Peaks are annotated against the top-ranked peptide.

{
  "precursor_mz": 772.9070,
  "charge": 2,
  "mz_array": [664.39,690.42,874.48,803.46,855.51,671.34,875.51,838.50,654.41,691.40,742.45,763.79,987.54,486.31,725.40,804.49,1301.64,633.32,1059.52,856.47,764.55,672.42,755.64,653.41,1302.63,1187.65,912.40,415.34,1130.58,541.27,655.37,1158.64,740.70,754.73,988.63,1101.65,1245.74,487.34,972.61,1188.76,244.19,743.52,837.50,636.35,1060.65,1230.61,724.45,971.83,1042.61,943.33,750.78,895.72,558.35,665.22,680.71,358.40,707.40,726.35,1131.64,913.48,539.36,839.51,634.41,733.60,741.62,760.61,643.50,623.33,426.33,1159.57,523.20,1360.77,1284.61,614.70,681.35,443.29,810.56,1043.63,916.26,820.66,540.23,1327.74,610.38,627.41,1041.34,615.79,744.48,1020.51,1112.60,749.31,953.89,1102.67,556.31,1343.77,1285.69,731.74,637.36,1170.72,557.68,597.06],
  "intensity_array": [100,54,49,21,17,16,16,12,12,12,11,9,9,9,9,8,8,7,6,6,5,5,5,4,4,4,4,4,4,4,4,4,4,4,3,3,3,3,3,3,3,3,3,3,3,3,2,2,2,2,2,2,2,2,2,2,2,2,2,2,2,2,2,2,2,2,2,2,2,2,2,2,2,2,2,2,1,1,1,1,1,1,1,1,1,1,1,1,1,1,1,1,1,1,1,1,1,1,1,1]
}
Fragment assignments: y2 244.19, y4 415.34, y5 486.31, y5 iso1 487.34, b6-NH3 541.27, b6 558.35, y6 633.32, y6 iso1 634.41, b7-H2O 653.41, b7-NH3 654.41, b7-NH3 iso1 655.37, b7 671.34, y7 690.42, y7 iso1 691.40, b8-H2O 724.45, b8-NH3 725.40, b8-NH3 iso1 726.35, b8 742.45, b8 iso1 743.52, p-H2O^2 763.79, y8 803.46, y8 iso1 804.49, b9-H2O 837.50, b9-NH3 838.50, b9-NH3 iso1 839.51, b9 855.51, y9 874.48, y9 iso1 875.51, b10 912.40, b10 iso1 913.48, y10 987.54, y10 iso1 988.63, b11-NH3 1042.61, b11-NH3 iso1 1043.63, b11 1059.52, b11 iso1 1060.65, y11 1101.65, y11 iso1 1102.67, b12 1130.58, b12 iso1 1131.64, y12 1158.64, y12 iso1 1159.57, b13 1187.65, b13 iso1 1188.76, y13 1245.74, b14 1301.64, b14 iso1 1302.63
Rank 1: ALDSGNIAIGFAGNPK (0.99)
Mods: none; Chemical formula: C68H109N19O22; Matched intensity: 64%; Cleavages seen: 12 of 15; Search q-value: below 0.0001; Neutral mass: 1543.799 Da; Order taken from the database: A1-D3, P15-K16

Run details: Species in the dataset: Bathymodiolus thermophilus and Bathymodiolus azoricus. Protein cleavage by trypsin. The fragment scans are low resolution (about ±0.5 m/z).